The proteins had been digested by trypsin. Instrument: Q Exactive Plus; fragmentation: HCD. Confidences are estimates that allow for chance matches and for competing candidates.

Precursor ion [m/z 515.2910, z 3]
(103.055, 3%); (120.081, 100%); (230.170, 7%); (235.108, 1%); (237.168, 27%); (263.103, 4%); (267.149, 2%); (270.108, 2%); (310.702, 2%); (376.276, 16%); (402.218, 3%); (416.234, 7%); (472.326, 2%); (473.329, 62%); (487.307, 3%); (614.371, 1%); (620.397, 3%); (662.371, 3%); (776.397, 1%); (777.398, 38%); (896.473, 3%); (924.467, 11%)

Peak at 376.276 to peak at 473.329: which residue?
The step is 97.053; proline (P) has residue mass 97.053 and matches it.

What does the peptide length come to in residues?
9 amino acid residues.

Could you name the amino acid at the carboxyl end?
Residue: lysine (K).

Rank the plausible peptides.
[TMT6plex]-GEVFDFFPK[TMT6plex]
Certainty: very strong

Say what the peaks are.
F immonium: 120.081
intact tag: 230.170
internal FD-28: 235.108
y2^2: 237.168
internal FD: 263.103
y3^2: 310.702
y1: 376.276
b2: 416.234
y2: 473.329
a3: 487.307
y3: 620.397
b4: 662.371
b5: 777.398
a6: 896.473
b6: 924.467

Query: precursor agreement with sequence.
The theoretical value, m/z 515.2902, yields a relative error of +1.5 ppm.

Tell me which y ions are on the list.
y1, y2 and y3.

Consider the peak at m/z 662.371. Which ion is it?
The signal at m/z 662.371 is annotated b4: the first 4 residues (GEVF), charge 1+.

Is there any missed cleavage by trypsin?
The peptide contains none.